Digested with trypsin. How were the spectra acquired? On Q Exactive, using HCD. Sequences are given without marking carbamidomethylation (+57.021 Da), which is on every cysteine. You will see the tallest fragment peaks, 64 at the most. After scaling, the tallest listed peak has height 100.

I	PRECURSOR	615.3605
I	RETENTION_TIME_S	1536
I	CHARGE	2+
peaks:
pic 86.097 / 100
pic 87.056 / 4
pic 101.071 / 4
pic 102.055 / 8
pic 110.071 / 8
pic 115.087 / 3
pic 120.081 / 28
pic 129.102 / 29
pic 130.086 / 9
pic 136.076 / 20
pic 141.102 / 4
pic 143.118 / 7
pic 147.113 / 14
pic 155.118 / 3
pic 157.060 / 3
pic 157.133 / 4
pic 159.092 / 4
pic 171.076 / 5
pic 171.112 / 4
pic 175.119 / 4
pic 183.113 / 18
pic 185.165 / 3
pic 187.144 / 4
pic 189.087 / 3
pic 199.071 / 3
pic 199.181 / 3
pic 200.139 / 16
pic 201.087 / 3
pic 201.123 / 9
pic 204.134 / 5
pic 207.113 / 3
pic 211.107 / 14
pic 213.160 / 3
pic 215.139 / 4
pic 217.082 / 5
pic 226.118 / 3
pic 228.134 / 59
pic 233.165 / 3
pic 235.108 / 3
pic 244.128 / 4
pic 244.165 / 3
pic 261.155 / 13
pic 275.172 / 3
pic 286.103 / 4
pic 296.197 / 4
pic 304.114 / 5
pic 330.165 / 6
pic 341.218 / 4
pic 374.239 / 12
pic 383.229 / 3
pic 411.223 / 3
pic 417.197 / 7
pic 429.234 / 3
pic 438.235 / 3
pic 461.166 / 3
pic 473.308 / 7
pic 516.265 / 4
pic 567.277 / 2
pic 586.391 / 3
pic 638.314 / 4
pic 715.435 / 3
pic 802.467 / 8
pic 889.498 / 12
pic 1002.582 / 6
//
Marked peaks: 147.113 y1 +K, 261.155 y2 +N, 374.239 y3 +L, 473.308 y4 +V, 586.391 y5 +I, 715.435 y6 +E, 802.467 y7 +S, 889.498 y8 +S, 1002.582 y9 +L, 228.134 b2 +LN, 341.218 b3 +L, 129.102 y1-H2O, 130.086 y1-NH3, 244.128 y2-NH3, 211.107 b2-NH3, 411.223 b4-NH3, 200.139 a2, 183.113 internal LS-H2O, 185.165 internal IV-CO, 189.087 internal SE-CO, 199.071 internal SE-H2O, 201.123 internal LS, 213.160 internal IV, 217.082 internal SE, 286.103 internal SSE-H2O, 304.114 internal SSE, 330.165 internal SEI, 417.197 internal LSSE, 429.234 internal SEIV, 86.097 Imm-L/I, 87.056 Imm-N, 102.055 Imm-E
Putative IDs: {"LNLSSEIVLNK": "99%"}
Theoretical neutral mass: 1228.7027 Da
Bonds covered: 9 of 10
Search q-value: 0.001
Measured neutral mass: 1228.706 Da